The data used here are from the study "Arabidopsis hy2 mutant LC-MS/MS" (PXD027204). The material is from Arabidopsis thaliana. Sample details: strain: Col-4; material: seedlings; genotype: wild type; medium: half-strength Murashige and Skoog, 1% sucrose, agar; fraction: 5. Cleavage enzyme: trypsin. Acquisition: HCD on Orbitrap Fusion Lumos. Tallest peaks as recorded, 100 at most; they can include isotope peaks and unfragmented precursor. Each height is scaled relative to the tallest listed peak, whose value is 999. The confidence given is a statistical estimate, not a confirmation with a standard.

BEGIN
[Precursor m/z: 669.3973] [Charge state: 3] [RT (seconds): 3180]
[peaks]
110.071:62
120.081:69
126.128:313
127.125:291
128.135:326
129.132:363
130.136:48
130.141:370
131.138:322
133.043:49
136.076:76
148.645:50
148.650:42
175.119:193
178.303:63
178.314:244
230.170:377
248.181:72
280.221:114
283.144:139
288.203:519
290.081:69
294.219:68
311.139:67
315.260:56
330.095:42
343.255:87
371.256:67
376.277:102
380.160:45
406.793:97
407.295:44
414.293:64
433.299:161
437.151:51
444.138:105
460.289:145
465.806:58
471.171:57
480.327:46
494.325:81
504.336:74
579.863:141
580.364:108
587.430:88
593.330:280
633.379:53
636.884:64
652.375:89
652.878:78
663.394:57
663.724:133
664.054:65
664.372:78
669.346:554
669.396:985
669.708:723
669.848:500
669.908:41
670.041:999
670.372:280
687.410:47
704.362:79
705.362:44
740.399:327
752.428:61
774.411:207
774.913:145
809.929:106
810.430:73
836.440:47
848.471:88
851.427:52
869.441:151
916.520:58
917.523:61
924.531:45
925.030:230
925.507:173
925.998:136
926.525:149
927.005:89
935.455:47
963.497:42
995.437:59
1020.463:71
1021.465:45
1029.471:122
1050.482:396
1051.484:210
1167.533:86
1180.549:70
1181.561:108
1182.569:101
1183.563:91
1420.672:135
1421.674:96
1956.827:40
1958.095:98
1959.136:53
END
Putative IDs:
1) [TMT6plex]-IK[TMT6plex]ETLDNTEQK[TMT6plex]	90%
Mods: a TMT 6/10/11-plex tag on the N-terminus, a TMT 6/10/11-plex tag on K2 and a TMT 6/10/11-plex tag on K11
Chemical formula: C79[13C]12H155N18[15N]3O28
Calculated monoisotopic mass: 2005.1664 Da
Error: +1.8 ppm
Intensity explained: 30%
Cleavages seen: 8 of 10
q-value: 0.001
Observed mass: 2005.170 Da
Residues whose order the peaks leave open: K2-T4
Explained peaks: 669.396 [prec^3], 230.170 [cleaved tag], 130.141 [tag reporter], 129.132 [tag reporter], 128.135 [tag reporter], 131.138 [tag reporter], 126.128 [tag reporter], 127.125 [tag reporter], 579.863 [b6^2], 663.724 [prec-NH3^3], 580.364 [b6^2 isotope], 376.277 [y1], 848.471 [y5], 343.255 [b1], 504.336 [y2], 664.054 [prec-NH3^3 isotope], 636.884 [b7^2], 465.806 [b4^2], 663.394 [prec-H2O^3], 315.260 [a1], 633.379 [y3], 130.136 [tag reporter], 687.410 [b8^2], 963.497 [y6]